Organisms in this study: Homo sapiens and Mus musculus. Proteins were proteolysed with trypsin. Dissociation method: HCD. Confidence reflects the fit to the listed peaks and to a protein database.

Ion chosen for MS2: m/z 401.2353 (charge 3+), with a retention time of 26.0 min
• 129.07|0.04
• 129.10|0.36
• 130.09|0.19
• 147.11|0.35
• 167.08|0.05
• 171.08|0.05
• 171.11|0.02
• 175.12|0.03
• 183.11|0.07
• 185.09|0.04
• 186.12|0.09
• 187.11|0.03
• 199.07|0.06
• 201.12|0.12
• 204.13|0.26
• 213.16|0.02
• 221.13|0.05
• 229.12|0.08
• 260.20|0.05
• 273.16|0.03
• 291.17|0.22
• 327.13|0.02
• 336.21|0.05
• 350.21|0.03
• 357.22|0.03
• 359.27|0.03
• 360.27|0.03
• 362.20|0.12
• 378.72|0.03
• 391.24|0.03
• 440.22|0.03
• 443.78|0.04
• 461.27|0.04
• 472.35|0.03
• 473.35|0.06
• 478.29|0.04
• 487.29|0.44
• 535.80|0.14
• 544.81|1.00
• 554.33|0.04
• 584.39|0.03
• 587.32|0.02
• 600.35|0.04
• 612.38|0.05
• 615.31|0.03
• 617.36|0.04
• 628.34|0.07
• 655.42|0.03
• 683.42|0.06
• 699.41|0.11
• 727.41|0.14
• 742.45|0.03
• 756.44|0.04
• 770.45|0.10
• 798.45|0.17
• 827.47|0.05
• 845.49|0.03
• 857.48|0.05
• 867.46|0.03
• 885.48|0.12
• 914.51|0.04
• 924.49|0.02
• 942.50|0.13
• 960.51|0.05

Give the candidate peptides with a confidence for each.
IDSIRGVVASGK
Match probability: 0.99

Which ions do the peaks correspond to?
129.10  y1-H2O
130.09  y1-NH3
147.11  y1
171.11  VA internal
186.12  y2-H2O
187.11  y2-NH3
201.12  a2
204.13  y2
229.12  b2
273.16  y3-H2O
291.17  y3
362.20  y4
378.72  y8-NH3^2
443.78  y9^2
461.27  y5
478.29  y10-H2O^2
487.29  y10^2
535.80  y11-H2O^2
544.81  y11^2
617.36  y7
756.44  y8-NH3

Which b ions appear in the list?
b2.

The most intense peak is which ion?
Ion: y11^2. m/z: 544.81. Corresponds to the last 11 residues (DSIRGVVASGK), charge 2+.

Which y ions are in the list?
y1, y2, y3, y4, y5, y7, y9, y10 and y11.

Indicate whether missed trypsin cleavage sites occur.
1, on the C-terminal side of R5.